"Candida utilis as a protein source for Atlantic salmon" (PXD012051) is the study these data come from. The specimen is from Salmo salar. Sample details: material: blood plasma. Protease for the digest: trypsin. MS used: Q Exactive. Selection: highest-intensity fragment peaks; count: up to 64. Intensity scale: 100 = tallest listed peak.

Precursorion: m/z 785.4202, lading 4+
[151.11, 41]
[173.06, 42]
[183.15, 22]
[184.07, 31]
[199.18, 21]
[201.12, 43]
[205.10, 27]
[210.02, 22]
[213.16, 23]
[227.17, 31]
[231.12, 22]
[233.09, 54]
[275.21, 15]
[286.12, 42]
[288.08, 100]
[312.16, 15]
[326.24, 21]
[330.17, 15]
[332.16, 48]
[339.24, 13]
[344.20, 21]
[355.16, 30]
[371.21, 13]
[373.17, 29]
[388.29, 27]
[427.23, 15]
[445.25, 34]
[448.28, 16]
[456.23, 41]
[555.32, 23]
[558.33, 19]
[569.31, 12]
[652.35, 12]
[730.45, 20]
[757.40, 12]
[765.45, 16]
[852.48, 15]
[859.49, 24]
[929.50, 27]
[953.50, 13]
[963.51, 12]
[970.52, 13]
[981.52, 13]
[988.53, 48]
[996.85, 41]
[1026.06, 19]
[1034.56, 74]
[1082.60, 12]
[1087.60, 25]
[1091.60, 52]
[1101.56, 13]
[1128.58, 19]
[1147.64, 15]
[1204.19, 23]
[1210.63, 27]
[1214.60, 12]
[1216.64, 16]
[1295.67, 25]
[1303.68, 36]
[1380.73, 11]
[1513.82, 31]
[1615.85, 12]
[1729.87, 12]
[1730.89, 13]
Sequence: GDDITMVLILPLKDTPLSEVEENLDLKK
ID confidence: very likely
Mods: none; Chemical formula: C139H236N32O47S; Error: -8.4 ppm; Bond coverage: 16 of 27; Source protein: Antithrombin-III (antithrombin, Q9PTA8); Organism: Salmo salar; Precursor neutral mass: 3137.652 Da
Matched peaks: 275.21 = y2; 388.29 = y3; 730.45 = y6; 859.49 = y7; 988.53 = y8; 1087.60 = y9; 1216.64 = y10; 1303.68 = y11; 652.35 = y11(2+); 1513.82 = y13; 757.40 = y13(2+); 1729.87 = y15; 929.50 = y16(2+); 1034.56 = y18(2+); 1147.64 = y20(2+); 765.45 = y20(3+); 1204.19 = y21(2+); 173.06 = b2; 288.08 = b3; 970.52 = y8-H2O; 1026.06 = y18-NH3(2+); 1082.60 = y19-NH3(2+); 953.50 = b18-NH3(2+); 312.16 = int. DIT-H2O; 326.24 = int. VLI; 330.17 = int. DIT; 332.16 = int. TMV; 339.24 = int. PLK; 344.20 = int. MVL; 445.25 = int. ITMV; 555.32 = int. PLKDT